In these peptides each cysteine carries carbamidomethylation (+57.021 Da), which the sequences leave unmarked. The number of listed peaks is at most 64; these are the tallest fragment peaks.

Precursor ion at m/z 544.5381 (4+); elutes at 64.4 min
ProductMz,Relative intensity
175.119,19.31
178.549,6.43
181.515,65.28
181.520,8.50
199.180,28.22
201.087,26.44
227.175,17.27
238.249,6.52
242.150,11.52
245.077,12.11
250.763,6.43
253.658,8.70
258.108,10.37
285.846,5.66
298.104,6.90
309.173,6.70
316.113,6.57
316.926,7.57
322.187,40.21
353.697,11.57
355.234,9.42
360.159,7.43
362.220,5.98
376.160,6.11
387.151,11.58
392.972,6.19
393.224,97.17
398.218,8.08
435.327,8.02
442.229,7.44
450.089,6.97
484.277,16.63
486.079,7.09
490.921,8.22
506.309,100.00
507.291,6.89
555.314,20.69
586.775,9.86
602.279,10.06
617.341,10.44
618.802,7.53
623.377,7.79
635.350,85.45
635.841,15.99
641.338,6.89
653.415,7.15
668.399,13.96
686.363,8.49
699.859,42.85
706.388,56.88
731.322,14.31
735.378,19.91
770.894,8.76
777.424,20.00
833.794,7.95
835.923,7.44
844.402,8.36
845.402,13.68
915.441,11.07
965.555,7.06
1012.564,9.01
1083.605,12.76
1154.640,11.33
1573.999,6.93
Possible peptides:
#1 ILQEALSKEAADEAAELAFR: confident, 99%
Mods: none; Molecular formula: C95H155N25O33; Calculated mass: 2174.1219 Da; Precursor mass error: +0.6 ppm; Share of listed intensity explained: 70%; Bonds covered: 15 of 19; Taxon: Chlamydomonas reinhardtii
Annotated peaks:
y1	175.119
a2	199.180
int(EA)	201.087
b2	227.175
int(LQ)	242.150
int(DE)	245.077
y4 2+	253.658
int(QE)	258.108
int(ADE-H2O)	298.104
y5-H2O 2+	309.173
int(ADE)	316.113
y2	322.187
y6 2+	353.697
b3	355.234
int(EAAD)	387.151
y3	393.224
int(LQEA)	442.229
b4	484.277
y4	506.309
b5	555.314
y5-H2O	617.341
y5	635.350
b6	668.399
b13 2+	699.859
y6	706.388
b14 2+	735.378
b15 2+	770.894
y7	777.424
b9	1012.564
b10	1083.605
b11	1154.640

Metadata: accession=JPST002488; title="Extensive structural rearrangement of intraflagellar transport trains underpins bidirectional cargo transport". Origin (species): Chlamydomonas reinhardtii. Proteins were cut into peptides with trypsin. Instrument | Orbitrap Eclipse.